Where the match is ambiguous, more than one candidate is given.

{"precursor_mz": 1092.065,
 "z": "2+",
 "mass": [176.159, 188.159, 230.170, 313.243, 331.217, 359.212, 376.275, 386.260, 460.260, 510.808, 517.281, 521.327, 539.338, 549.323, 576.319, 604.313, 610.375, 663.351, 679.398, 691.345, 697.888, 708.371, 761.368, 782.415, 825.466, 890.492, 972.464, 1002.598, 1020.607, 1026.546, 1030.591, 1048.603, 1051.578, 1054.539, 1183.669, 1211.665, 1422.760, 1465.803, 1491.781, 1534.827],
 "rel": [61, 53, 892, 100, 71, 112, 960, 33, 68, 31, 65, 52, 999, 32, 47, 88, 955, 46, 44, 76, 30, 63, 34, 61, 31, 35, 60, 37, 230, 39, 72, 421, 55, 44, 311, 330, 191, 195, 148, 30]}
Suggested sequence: (tmt)-ETGSSK(tmt)YPNC(triox)AYK(tmt)
P(correct): 90%
PTMs: a TMT 6/10/11-plex tag on the N-terminus, a TMT 6/10/11-plex tag on K6, trioxidation on C10 and a TMT 6/10/11-plex tag on K13
Formula: C86[13C]12H154N19[15N]3O31S
Theoretical neutral mass: 2182.1185 Da
Stretches of unproven order: P8-N9
Annotated peaks: tag ion at 230.170, a(1) at 331.217, b(1) at 359.212, y(1) at 376.275, b(2) at 460.260, b(3) at 517.281, y(2)-H2O at 521.327, y(2) at 539.338, a(4) at 576.319, b(4) at 604.313, y(3) at 610.375, a(5) at 663.351, b(5) at 691.345, y(4) at 761.368, y(6) at 972.464, a(6) at 1020.607, b(6)-H2O at 1030.591, b(6) at 1048.603, a(7) at 1183.669, b(7) at 1211.665, b(9) at 1422.760

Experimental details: Source species: Mus musculus. Sample conditions: strain: C57BL/6J; genotype: wild type. Cleaved with trypsin. Data acquired on Orbitrap Fusion Lumos.